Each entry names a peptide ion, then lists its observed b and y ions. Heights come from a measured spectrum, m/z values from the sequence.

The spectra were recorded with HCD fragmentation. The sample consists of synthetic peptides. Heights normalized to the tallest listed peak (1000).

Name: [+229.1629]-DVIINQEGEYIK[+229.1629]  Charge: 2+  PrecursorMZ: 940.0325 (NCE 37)
345.197 ... 940 [b1]
376.276 ... 620 [y1]
444.266 ... 1000 [b2]
489.360 ... 220 [y2]
557.350 ... 870 [b3]
652.423 ... 210 [y3]
670.434 ... 290 [b4]
781.466 ... 40 [y4]
784.477 ... 130 [b5]
838.487 ... 170 [y5]
912.535 ... 60 [b6]
967.530 ... 70 [y6]
1041.578 ... 50 [b7]
1095.588 ... 40 [y7]
1098.599 ... 20 [b8]
1209.631 ... 90 [y8]
1227.642 ... 60 [b9]
1322.715 ... 60 [y9]
1390.705 ... 30 [b10]
1435.799 ... 20 [y10]

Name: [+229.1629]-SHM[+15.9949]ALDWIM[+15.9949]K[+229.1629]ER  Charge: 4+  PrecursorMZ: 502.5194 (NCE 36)
175.119 ... 190 [y1]
227.634 ... 510 [b2++]
270.156 ... 20 [y4+++]
301.152 ... 820 [b3++]
304.162 ... 20 [y2]
317.202 ... 190 [b1]
331.213 ... 40 [y3++]
336.670 ... 390 [b4++]
393.212 ... 20 [b5++]
404.731 ... 40 [y4++]
450.726 ... 140 [b6++]
454.261 ... 1000 [b2]
461.273 ... 70 [y5++]
469.594 ... 10 [y9+++]
543.766 ... 10 [b7++]
554.313 ... 250 [y6++]
601.297 ... 30 [b3]
611.826 ... 300 [y7++]
661.419 ... 10 [y3]
668.368 ... 210 [y8++]
703.887 ... 180 [y9++]
808.455 ... 10 [y4]
900.445 ... 40 [b6]

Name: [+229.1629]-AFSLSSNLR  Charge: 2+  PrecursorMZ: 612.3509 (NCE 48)
175.119 ... 1000 [y1]
288.203 ... 180 [y2]
301.207 ... 650 [b1]
345.201 ... 10 [y6++]
402.246 ... 50 [y3]
448.276 ... 420 [b2]
489.278 ... 70 [y4]
535.308 ... 670 [b3]
576.310 ... 60 [y5]
648.392 ... 190 [b4]
689.394 ... 40 [y6]
735.424 ... 150 [b5]
776.426 ... 70 [y7]
822.456 ... 40 [b6]
923.495 ... 50 [y8]
936.499 ... 20 [b7]

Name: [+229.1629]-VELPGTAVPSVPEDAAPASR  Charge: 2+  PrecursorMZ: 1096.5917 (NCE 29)
175.119 ... 50 [y1]
329.239 ... 220 [b1]
430.241 ... 110 [y4]
458.281 ... 800 [b2]
501.278 ... 50 [y5]
571.365 ... 980 [b3]
572.315 ... 570 [y6]
668.418 ... 30 [b4]
687.342 ... 100 [y7]
725.440 ... 60 [b5]
811.413 ... 30 [y17++]
826.487 ... 120 [b6]
867.955 ... 20 [y18++]
897.524 ... 280 [b7]
913.437 ... 320 [y9]
996.593 ... 660 [b8]
1012.506 ... 30 [y10]
1099.538 ... 30 [y11]
1180.677 ... 30 [b10]
1196.591 ... 840 [y12]
1279.746 ... 150 [b11]
1295.659 ... 140 [y13]
1366.696 ... 130 [y14]
1467.744 ... 50 [y15]
1505.841 ... 20 [b13]
1524.765 ... 80 [y16]
1620.868 ... 120 [b14]
1621.818 ... 1000 [y17]
1691.905 ... 20 [b15]
1734.902 ... 140 [y18]
1762.943 ... 40 [b16]
1863.945 ... 110 [y19]

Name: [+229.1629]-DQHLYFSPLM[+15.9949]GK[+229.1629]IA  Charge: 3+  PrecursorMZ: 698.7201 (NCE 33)
203.139 ... 10 [y2]
305.661 ... 990 [b3++]
345.197 ... 160 [b1]
362.203 ... 1000 [b4++]
382.731 ... 30 [y5++]
439.273 ... 30 [y6++]
443.735 ... 540 [b5++]
473.256 ... 250 [b2]
487.799 ... 220 [y7++]
517.269 ... 120 [b6++]
531.315 ... 40 [y8++]
560.397 ... 50 [y3]
560.785 ... 130 [b7++]
609.311 ... 90 [b8++]
610.315 ... 670 [b3]
617.418 ... 350 [y4]
665.853 ... 20 [b9++]
723.399 ... 290 [b4]
764.454 ... 150 [y5]
877.538 ... 50 [y6]
886.462 ... 140 [b5]
974.591 ... 110 [y7]
1033.530 ... 70 [b6]
1061.623 ... 50 [y8]
1120.562 ... 50 [b7]
1208.691 ... 30 [y9]

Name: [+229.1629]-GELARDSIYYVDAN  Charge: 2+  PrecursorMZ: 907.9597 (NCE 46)
133.061 ... 730 [y1]
204.098 ... 160 [y2]
287.192 ... 290 [b1]
416.234 ... 1000 [b2]
479.761 ... 550 [b7++]
529.318 ... 930 [b3]
536.303 ... 220 [b8++]
600.355 ... 710 [b4]
617.835 ... 380 [b9++]
699.367 ... 120 [b10++]
700.346 ... 40 [y12++]
748.901 ... 20 [b11++]
806.414 ... 50 [b12++]
871.484 ... 110 [b6]
958.516 ... 100 [b7]
1071.600 ... 70 [b8]
1234.663 ... 70 [b9]

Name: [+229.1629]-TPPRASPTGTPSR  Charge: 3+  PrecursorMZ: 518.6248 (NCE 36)
175.119 ... 180 [y1]
331.218 ... 130 [b1]
341.216 ... 90 [b4++]
358.190 ... 90 [y7++]
359.204 ... 50 [y3]
376.734 ... 20 [b5++]
420.250 ... 30 [b6++]
460.251 ... 20 [y4]
517.273 ... 70 [y5]
519.301 ... 1000 [b8++]
547.811 ... 60 [b9++]
563.802 ... 20 [y11++]
598.335 ... 190 [b10++]
612.328 ... 210 [y12++]
618.321 ... 70 [y6]
646.862 ... 10 [b11++]
690.378 ... 120 [b12++]
715.373 ... 190 [y7]
802.405 ... 50 [y8]
873.442 ... 80 [y9]

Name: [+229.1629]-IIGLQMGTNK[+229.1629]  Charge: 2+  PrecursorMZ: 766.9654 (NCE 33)
343.254 ... 1000 [b1]
376.276 ... 530 [y1]
456.338 ... 540 [b2]
490.319 ... 170 [y2]
513.360 ... 320 [b3]
591.366 ... 100 [y3]
595.842 ... 60 [y9++]
626.444 ... 290 [b4]
648.388 ... 460 [y4]
754.502 ... 390 [b5]
779.428 ... 440 [y5]
885.543 ... 230 [b6]
907.487 ... 330 [y6]
942.564 ... 110 [b7]
1020.571 ... 150 [y7]
1043.612 ... 70 [b8]
1077.592 ... 600 [y8]
1157.655 ... 90 [b9]
1190.677 ... 570 [y9]

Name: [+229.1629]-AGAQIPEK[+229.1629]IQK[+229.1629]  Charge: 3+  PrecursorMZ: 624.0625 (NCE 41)
301.207 ... 190 [b1]
358.229 ... 140 [b2]
376.276 ... 290 [y1]
429.266 ... 330 [b3]
487.842 ... 130 [y4++]
504.334 ... 300 [y2]
552.363 ... 10 [y5++]
557.324 ... 1000 [b4]
600.889 ... 470 [y6++]
617.418 ... 210 [y3]
627.385 ... 160 [b8++]
657.431 ... 80 [y7++]
670.409 ... 480 [b5]
683.927 ... 70 [b9++]
721.461 ... 20 [y8++]
747.956 ... 40 [b10++]
756.979 ... 90 [y9++]
767.461 ... 10 [b6]
785.490 ... 80 [y10++]
896.504 ... 90 [b7]
974.676 ... 50 [y4]
1103.719 ... 40 [y5]
1200.772 ... 390 [y6]
1253.762 ... 10 [b8]
1313.856 ... 30 [y7]

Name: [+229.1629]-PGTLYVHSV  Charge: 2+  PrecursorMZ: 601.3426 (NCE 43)
118.086 ... 20 [y1]
205.118 ... 40 [y2]
342.177 ... 130 [y3]
359.200 ... 10 [y6++]
384.244 ... 70 [b2]
485.292 ... 530 [b3]
499.287 ... 20 [b7++]
542.803 ... 20 [b8++]
598.376 ... 1000 [b4]
761.440 ... 980 [b5]
860.508 ... 230 [b6]

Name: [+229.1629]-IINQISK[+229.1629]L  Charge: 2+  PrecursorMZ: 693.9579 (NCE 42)
343.254 ... 1000 [b1]
456.338 ... 350 [b2]
489.360 ... 180 [y2]
570.381 ... 290 [b3]
576.392 ... 570 [y3]
628.411 ... 50 [b7++]
689.476 ... 200 [y4]
698.440 ... 480 [b4]
811.524 ... 160 [b5]
817.534 ... 90 [y5]
898.556 ... 100 [b6]
931.577 ... 230 [y6]
1044.661 ... 200 [y7]

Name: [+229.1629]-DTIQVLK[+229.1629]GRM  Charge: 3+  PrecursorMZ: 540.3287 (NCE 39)
150.058 ... 90 [y1]
306.159 ... 40 [y2]
345.197 ... 680 [b1]
360.723 ... 30 [y4++]
363.181 ... 160 [y3]
417.265 ... 140 [y5++]
446.245 ... 900 [b2]
466.799 ... 90 [y6++]
530.829 ... 200 [y7++]
559.329 ... 980 [b3]
587.371 ... 190 [y8++]
628.903 ... 320 [b7++]
637.894 ... 670 [y9++]
657.413 ... 290 [b8++]
687.387 ... 1000 [b4]
720.439 ... 90 [y4]
786.456 ... 320 [b5]
833.523 ... 170 [y5]
899.540 ... 110 [b6]
932.591 ... 130 [y6]
1060.650 ... 110 [y7]

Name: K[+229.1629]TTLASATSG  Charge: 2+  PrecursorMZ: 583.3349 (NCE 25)
163.071 ... 263 [y2]
264.119 ... 544 [y3]
335.156 ... 123 [y4]
372.744 ... 175 [b5++]
416.260 ... 544 [b6++]
422.188 ... 140 [y5]
451.779 ... 684 [b7++]
493.225 ... 140 [y6]
502.303 ... 1000 [b8++]
545.819 ... 333 [b9++]
673.445 ... 281 [b4]
744.482 ... 684 [b5]
831.514 ... 438 [b6]
902.551 ... 825 [b7]

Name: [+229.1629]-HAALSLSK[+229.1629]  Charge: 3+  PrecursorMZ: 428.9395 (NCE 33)
184.118 ... 40 [b1++]
219.637 ... 220 [b2++]
232.158 ... 10 [y2++]
255.155 ... 250 [b3++]
311.697 ... 80 [b4++]
355.213 ... 90 [b5++]
367.229 ... 300 [b1]
376.276 ... 300 [y1]
388.758 ... 30 [y5++]
438.266 ... 370 [b2]
463.308 ... 1000 [y2]
509.303 ... 660 [b3]
576.392 ... 200 [y3]
622.387 ... 140 [b4]
663.424 ... 260 [y4]
709.419 ... 90 [b5]
776.508 ... 30 [y5]